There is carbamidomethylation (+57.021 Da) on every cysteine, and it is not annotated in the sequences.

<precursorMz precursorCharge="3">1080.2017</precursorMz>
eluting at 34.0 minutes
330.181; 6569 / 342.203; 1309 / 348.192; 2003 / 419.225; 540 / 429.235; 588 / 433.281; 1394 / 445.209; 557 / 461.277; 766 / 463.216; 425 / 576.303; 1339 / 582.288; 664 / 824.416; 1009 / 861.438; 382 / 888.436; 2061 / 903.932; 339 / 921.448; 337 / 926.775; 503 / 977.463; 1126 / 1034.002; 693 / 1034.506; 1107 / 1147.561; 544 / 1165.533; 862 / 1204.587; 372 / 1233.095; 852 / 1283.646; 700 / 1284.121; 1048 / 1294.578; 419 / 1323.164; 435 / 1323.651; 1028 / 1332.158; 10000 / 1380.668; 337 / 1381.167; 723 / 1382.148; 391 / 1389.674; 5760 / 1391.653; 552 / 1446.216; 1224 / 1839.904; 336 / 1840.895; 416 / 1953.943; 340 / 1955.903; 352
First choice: FSLIDPTGNNIIFIQRDEPEDLEYGGSAK (prob. 0.99)
Modified residues: none
Elemental formula: C144H220N36O49
Calculated mass: 3237.5830 Da
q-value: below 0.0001
From protein: Glyoxalase (MXAN_2224, Q1DA78)
Location: 134-162
Residues whose order the peaks leave open: F1-L3, N10-I11, I14-D17, P19-D21, L22-E23, G25-K29
Assigned peaks: 1332.16: y24^2+ | 330.18: b3-18 | 1389.67: y25^2+ | 348.19: b3 | 433.28: a4 | 576.30: b5 | 342.20: LID internal | 1446.22: y26^2+ | 977.46: y17^2+ | 1034.51: y18^2+ 13C | 1323.65: y24-17^2+ | 824.42: y8 | 1165.53: y11 | 1233.10: y22^2+ | 461.28: b4 | 1381.17: y25-17^2+ | 1283.65: y23^2+ | 1034.00: y18^2+ | 582.29: y6 | 429.24: SLID internal | 1147.56: y20^2+ | 419.23: y5 | 1323.16: y24-18^2+ | 463.22: LEYG internal | 1294.58: y12 | 1204.59: y21^2+ | 1953.94: y17 | 903.93: y16^2+ | 921.45: y9-18 | 1380.67: y25-18^2+

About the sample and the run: Sample species: Myxococcus xanthus. Experimental condition: material: cells; treatment: biotin 100 µM and cephalexin 35 µg/ml; time: 4 h; medium: 1% CTT liquid medium; extract: streptavidin enrichment of biotinylated proteins, on-bead tryptic digest. Proteins were cut into peptides with trypsin. For these measurements the instrument was Orbitrap Exploris 480 and fragmentation was done by HCD.